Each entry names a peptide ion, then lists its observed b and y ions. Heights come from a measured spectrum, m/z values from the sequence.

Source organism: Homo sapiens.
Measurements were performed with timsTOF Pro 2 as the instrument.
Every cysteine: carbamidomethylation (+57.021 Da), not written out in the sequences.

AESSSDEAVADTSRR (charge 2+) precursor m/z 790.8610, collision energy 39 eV
519.30/18 [y4]
577.21/23 [b6]
634.33/21 [y5]
705.36/27 [y6]
706.25/100 [b7]
777.29/32 [b8]
876.36/26 [b9]
947.40/31 [b10]
1004.51/8 [y9]
1062.42/25 [b11]
1380.64/19 [y13]
1406.60/21 [b14]

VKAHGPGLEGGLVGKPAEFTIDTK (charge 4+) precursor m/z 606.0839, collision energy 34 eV
248.16/22 [y2]
299.21/9 [b3]
324.18/36 [b7++]
363.19/97 [y3]
436.27/41 [b4]
445.25/41 [b9++]
473.76/21 [b10++]
476.27/35 [y4]
493.29/36 [b5]
502.27/19 [b11++]
511.26/52 [y9++]
558.81/36 [b12++]
575.31/43 [y10++]
577.32/21 [y5]
603.82/80 [y11++]
608.35/61 [b13++]
636.86/9 [b14++]
647.36/100 [b7]
653.36/68 [y12++]
724.39/21 [y6]
738.41/21 [y14++]
760.45/89 [b8]
784.95/42 [b17++]
853.43/46 [y7]
889.49/18 [b9]
924.47/56 [y8]
946.51/50 [b10]
1003.53/26 [b11]
1021.52/38 [y9]
1116.62/9 [b12]
1149.61/32 [y10]
1206.64/32 [y11]
1418.79/9 [y13]

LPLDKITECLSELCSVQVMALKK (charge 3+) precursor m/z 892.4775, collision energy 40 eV
324.23/18 [b3]
388.29/89 [y3]
567.35/25 [b5]
582.32/100 [y10++]
590.37/68 [y5]
592.32/77 [b10++]
680.43/74 [b6]
803.44/56 [y14++]
817.50/42 [y7]
1003.60/60 [y9]
1070.56/54 [b9]
1163.63/37 [y10]
1233.14/54 [y21++]
1276.71/39 [y11]
1281.67/19 [y22++]
1512.80/18 [b13]

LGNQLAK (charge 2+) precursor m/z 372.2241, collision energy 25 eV
285.16/26 [b3]
331.23/36 [y3]
413.21/28 [b4]
459.29/76 [y4]
573.34/47 [y5]
630.36/100 [y6]

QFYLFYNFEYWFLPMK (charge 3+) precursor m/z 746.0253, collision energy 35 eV
276.13/96 [b2]
375.21/100 [y3]
411.22/36 [y6++]
488.29/32 [y4]
635.36/25 [y5]
769.36/11 [y11++]
821.44/33 [y6]
1415.63/34 [b10]
1601.71/25 [b11]

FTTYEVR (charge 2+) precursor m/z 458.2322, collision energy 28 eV
274.19/36 [y2]
403.23/57 [y3]
513.23/12 [b4]
566.29/70 [y4]
667.34/100 [y5]
768.39/28 [y6]

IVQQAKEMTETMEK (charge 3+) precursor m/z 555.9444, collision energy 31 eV
276.16/51 [y2]
407.20/100 [y3]
508.24/49 [y4]
579.79/43 [b10++]
630.32/42 [b11++]
637.29/65 [y5]
695.84/45 [b12++]
760.36/8 [b13++]
776.87/66 [y13++]
1029.54/19 [b9]
1158.58/16 [b10]
1259.63/8 [b11]